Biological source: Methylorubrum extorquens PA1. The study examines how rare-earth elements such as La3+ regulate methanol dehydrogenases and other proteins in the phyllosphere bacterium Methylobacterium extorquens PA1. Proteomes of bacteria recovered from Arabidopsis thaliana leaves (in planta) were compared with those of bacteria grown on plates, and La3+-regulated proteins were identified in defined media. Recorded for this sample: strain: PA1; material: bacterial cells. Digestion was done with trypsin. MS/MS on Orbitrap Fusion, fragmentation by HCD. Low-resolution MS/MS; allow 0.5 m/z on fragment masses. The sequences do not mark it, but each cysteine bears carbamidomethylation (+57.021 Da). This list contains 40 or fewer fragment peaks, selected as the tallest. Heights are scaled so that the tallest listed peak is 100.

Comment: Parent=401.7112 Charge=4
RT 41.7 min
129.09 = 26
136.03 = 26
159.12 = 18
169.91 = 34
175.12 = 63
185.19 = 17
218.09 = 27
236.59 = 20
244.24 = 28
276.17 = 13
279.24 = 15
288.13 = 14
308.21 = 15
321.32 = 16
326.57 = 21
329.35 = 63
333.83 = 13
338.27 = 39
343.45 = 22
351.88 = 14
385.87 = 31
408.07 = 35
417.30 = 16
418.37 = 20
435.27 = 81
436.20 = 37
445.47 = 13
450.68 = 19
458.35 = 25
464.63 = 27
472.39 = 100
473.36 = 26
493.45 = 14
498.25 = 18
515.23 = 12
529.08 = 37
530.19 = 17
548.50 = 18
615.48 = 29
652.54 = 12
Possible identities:
  IYDRLHEELPYR: firm
Formula: C73H110N20O21 | Mass error: +0.2 ppm | Bonds covered: 5 of 11 | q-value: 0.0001 | Source protein: GTPase Era (era, A0A1P8QUH7) | Location: 226-237 | Species: Methylorubrum extorquens | Neutral mass: 1602.816 Da
Assignments:
472.39  y7++
435.27  y3+
175.12  y1+
338.27  y2+
529.08  y8++ or b8++
169.91  y2++
464.63  b7++
136.03  immonium Y
548.50  y4+ or b4+